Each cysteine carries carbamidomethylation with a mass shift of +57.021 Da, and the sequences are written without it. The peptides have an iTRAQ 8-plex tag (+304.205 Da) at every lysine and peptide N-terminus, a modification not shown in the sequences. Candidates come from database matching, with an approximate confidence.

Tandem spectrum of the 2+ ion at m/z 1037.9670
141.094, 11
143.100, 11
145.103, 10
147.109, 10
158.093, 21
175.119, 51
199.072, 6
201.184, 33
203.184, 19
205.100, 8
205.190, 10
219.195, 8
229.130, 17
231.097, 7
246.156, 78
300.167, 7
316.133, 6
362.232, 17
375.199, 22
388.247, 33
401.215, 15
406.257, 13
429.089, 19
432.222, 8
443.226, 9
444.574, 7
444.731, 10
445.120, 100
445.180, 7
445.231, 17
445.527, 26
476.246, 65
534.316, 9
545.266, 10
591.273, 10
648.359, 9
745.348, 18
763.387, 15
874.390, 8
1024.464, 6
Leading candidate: TQNDTCLEAM(ox)DTEAR
Confidence: 99%
Competing matches: none close
Modifications: oxidation on M10; Explained intensity: 46%; Protein: Family with sequence similarity 135, member A (Fam135a, A0A8I5ZQV8); Neutral mass: 2073.919 Da; Order not shown by the fragments: T5-C6, L7-M10
Assignments:
246.16  y2
476.25  y4
175.12  y1
375.20  y3
158.09  y1-NH3
745.35  y7-CH4SO
229.13  y2-NH3
763.39  b4
406.26  b1
591.27  y5
534.32  b2
648.36  b3
874.39  y8-CH4SO
231.10  internal TE
1024.46  b6

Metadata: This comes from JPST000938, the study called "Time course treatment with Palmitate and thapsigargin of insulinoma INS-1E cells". Species: Rattus rattus. Sample details: material: INS-1E insulinoma cells; strain: INS-1E. Proteins were digested with trypsin. Spectra were acquired by HCD fragmentation; the instrument was LTQ Orbitrap Velos.